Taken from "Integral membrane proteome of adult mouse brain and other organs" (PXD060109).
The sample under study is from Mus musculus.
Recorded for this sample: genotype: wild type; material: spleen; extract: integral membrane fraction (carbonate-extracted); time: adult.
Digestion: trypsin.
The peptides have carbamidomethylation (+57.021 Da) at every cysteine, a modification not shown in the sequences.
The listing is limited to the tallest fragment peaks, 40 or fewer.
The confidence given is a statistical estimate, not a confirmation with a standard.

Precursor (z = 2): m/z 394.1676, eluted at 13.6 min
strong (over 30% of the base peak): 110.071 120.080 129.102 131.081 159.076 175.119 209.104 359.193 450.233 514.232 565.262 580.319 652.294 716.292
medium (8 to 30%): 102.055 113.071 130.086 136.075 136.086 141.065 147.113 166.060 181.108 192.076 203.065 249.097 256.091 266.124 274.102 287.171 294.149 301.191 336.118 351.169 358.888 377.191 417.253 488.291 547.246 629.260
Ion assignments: 147.113 = y1 | 294.149 = y2 | 351.169 = y3 | 514.232 = y4 | 629.260 = y5 | 716.292 = y6 | 159.076 = b2 | 274.102 = b3 | 129.102 = y1-H2O | 130.086 = y1-NH3 | 287.171 = y3-CH4SO | 450.233 = y4-CH4SO | 565.262 = y5-CH4SO | 652.294 = y6-CH4SO | 141.065 = b2-H2O | 256.091 = b3-H2O | 131.081 = a2 | 336.118 = int. DYG | 136.075 = imm. Y
Top candidate: ASDYGM[Oxidation]K
ID confidence: firm
Modified residues: oxidation on M6
Monoisotopic mass: 786.3218 Da
Precursor error: -1.5 ppm
Share of listed intensity explained: 54%
Protein match: Malectin (Mlec, Q6ZQI3)
Neutral mass: 786.321 Da
Order taken from the database: none